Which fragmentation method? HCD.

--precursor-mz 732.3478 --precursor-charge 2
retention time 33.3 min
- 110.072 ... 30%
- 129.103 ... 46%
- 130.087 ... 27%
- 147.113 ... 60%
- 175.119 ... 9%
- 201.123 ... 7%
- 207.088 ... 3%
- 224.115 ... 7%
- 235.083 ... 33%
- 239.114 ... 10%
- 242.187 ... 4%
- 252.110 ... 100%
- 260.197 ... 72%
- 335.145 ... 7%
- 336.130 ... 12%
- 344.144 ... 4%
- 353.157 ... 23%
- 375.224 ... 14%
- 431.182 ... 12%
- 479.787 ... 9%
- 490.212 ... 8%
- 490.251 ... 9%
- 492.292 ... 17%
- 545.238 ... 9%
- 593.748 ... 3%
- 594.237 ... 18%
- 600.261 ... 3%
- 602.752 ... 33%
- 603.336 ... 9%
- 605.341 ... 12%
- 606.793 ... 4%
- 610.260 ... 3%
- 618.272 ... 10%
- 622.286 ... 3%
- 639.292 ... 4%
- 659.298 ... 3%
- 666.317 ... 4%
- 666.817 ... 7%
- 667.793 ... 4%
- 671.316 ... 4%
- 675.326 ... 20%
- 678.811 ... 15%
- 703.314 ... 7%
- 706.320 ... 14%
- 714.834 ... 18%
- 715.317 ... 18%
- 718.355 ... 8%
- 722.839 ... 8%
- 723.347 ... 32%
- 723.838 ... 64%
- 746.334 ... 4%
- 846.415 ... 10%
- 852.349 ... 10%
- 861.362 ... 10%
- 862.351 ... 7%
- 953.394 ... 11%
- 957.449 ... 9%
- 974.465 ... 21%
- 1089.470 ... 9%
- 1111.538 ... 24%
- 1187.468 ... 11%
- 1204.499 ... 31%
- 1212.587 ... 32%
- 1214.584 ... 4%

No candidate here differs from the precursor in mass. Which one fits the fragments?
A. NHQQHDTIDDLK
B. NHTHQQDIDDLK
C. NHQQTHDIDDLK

Candidate B. Matched b and y ions per candidate: 16 for A, 23 for B and 18 for C.

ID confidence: firm
Fragment matches: y1 at 147.113, y2 at 260.197, y3 at 375.224, y4 at 490.251, y5 at 603.336, y6 at 718.355, y7 at 846.415, y9 at 1111.538, y10 at 1212.587, y10^2+ at 606.793, y11^2+ at 675.326, b2 at 252.110, b3 at 353.157, b4 at 490.212, b5 at 618.272, b6 at 746.334, b7 at 861.362, b7^2+ at 431.182, b9 at 1089.470, b9^2+ at 545.238, b10 at 1204.499, b10^2+ at 602.752, b11^2+ at 659.298, y1-H2O at 129.103, y1-NH3 at 130.087, y2-H2O at 242.187, y8-NH3 at 957.449, y11-H2O^2+ at 666.317, y11-NH3^2+ at 666.817, b2-NH3 at 235.083, b3-H2O at 335.145, b3-NH3 at 336.130, b5-H2O at 600.261, b10-NH3 at 1187.468, b10-H2O^2+ at 593.748, b10-NH3^2+ at 594.237, a2 at 224.115, precursor-H2O^2+ at 723.347, precursor-NH3^2+ at 723.838, internal-HT at 239.114, internal-DID at 344.144, H immonium at 110.072